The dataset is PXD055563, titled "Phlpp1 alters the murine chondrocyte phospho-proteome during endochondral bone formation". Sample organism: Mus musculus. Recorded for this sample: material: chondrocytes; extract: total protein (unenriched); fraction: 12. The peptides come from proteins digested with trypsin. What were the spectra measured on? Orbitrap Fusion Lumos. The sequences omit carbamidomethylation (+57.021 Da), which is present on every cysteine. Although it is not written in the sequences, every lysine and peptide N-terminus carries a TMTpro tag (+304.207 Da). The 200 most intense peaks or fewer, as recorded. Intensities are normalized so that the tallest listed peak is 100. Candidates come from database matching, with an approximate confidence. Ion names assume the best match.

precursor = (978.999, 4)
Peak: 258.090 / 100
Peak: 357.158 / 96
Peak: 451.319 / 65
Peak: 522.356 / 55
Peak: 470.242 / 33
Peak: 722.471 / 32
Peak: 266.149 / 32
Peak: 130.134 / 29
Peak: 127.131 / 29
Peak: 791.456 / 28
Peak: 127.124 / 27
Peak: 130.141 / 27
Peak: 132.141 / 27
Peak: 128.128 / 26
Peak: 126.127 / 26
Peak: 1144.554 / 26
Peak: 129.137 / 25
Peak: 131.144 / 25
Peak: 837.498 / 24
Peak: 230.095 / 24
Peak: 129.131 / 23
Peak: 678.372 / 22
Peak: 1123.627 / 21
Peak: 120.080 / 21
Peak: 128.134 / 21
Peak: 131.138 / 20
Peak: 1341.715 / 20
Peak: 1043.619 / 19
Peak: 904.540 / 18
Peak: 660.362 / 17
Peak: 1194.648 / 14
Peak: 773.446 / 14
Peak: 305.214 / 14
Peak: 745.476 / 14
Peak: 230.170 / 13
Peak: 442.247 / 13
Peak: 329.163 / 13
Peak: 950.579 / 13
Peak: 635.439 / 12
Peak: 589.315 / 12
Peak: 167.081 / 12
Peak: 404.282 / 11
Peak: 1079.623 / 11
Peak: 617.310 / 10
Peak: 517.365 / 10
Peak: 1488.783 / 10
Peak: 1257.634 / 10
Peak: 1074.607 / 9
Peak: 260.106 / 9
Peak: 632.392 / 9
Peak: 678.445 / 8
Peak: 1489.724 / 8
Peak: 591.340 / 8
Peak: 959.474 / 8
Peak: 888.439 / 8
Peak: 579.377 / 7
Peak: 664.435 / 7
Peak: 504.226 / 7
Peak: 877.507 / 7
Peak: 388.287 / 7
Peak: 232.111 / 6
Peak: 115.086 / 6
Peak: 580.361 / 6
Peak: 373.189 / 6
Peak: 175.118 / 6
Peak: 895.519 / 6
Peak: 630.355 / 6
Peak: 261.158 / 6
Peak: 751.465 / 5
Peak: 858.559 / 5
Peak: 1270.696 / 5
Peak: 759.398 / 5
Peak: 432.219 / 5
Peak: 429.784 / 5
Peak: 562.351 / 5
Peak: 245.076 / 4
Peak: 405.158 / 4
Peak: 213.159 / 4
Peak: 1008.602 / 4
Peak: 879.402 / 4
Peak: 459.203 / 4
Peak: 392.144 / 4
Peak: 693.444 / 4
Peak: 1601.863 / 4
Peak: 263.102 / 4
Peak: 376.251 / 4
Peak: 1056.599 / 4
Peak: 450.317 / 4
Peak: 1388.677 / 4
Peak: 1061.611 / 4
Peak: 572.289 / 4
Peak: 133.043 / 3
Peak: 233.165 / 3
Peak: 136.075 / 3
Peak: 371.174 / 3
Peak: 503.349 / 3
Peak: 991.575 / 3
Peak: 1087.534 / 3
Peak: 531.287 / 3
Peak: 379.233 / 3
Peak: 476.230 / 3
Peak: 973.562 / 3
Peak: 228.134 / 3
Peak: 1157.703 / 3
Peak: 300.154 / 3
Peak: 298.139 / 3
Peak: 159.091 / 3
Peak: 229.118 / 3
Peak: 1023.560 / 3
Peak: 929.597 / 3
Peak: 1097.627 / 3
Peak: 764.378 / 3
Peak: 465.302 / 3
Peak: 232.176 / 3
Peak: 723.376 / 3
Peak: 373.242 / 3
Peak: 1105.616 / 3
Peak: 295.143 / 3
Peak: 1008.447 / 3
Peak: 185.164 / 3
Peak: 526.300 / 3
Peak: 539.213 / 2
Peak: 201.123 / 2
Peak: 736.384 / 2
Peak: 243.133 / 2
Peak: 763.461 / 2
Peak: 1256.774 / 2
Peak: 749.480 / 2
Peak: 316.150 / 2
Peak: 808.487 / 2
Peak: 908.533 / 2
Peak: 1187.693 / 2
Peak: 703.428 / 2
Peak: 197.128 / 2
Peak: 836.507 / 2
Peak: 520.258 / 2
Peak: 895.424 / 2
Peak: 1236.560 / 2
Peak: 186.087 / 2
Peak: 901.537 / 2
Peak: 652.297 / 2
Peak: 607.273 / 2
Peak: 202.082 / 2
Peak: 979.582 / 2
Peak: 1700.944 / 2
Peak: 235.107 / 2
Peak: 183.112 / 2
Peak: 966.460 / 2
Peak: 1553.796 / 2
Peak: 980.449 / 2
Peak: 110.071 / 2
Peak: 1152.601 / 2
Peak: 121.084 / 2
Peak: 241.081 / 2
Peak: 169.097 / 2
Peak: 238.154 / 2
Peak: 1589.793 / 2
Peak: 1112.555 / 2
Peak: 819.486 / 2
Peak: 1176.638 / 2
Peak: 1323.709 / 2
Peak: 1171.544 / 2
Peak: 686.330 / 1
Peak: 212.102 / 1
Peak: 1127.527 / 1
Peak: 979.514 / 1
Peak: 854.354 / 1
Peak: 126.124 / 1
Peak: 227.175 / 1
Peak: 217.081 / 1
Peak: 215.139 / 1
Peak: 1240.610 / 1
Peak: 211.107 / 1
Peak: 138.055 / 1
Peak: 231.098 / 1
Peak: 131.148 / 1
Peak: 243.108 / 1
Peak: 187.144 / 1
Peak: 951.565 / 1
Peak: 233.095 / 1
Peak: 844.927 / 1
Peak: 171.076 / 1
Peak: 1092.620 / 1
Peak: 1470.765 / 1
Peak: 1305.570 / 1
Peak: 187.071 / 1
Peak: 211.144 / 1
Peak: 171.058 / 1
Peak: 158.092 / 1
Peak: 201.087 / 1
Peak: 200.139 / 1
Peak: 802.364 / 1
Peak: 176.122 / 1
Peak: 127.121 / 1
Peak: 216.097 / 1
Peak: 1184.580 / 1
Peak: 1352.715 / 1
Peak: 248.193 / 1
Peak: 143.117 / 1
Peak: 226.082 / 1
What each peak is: 175.118: y1, 432.219: y3, 531.287: y4, 266.149: y4++, 630.355: y5, 759.398: y6, 888.439: y7, 959.474: y8, 1087.534: y9, 1144.554: y10, 1257.634: y11, 1388.677: y12, 1489.724: y13, 376.251: b1, 591.340: b4, 678.372: b5, 791.456: b6, 904.540: b7, 991.575: b8, 1092.620: b9, 158.092: y1-NH3, 1127.527: y10-NH3, 1240.610: y11-NH3, 686.330: y12-NH3++, 660.362: b5-H2O, 773.446: b6-H2O, 973.562: b8-H2O, 1074.607: b9-H2O, 1187.693: b10-H2O, 763.461: a6, 216.097: int(SGA), 300.154: int(LEG), 120.080: immonium F, 305.214: tag ion, 126.124: tag reporter, 126.127: tag reporter, 127.121: tag reporter, 127.124: tag reporter, 127.131: tag reporter, 128.128: tag reporter, 128.134: tag reporter, 129.131: tag reporter, 129.137: tag reporter, 130.134: tag reporter, 130.141: tag reporter, 131.138: tag reporter, 131.144: tag reporter, 131.148: tag reporter, 132.141: tag reporter, 121.084: immonium F iso1, 176.122: y1 iso1
Top hit: ASGASILSTLANLEGEETFEVTMLGQAEEVVQER, probability 99%
Molecular formula: C161[13C]7H275N41[15N]2O61S; Theoretical neutral mass: 3911.9635 Da; Matched intensity: 37%; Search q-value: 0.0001; Source protein: T-complex protein 1 subunit alpha (Tcp1, P11983); Position in protein: 322-355; Taxon: Mus musculus; Neutral mass: 3911.967 Da; Order taken from the database: S2-A4, L10-V21, Q32-E33
Likely interfering peptide: VVELLADIVQNSSLEDSQIEK (3+), giving 451.319: y1, 503.349: b2, 580.361: y2, 632.392: b3, 693.444: y3, 745.476: b4, 858.559: b5, 908.533: y5, 929.597: b6, 1023.560: y6, 1152.601: y7, 1157.703: b8, 1256.774: b9, 1352.715: y9, 1553.796: y11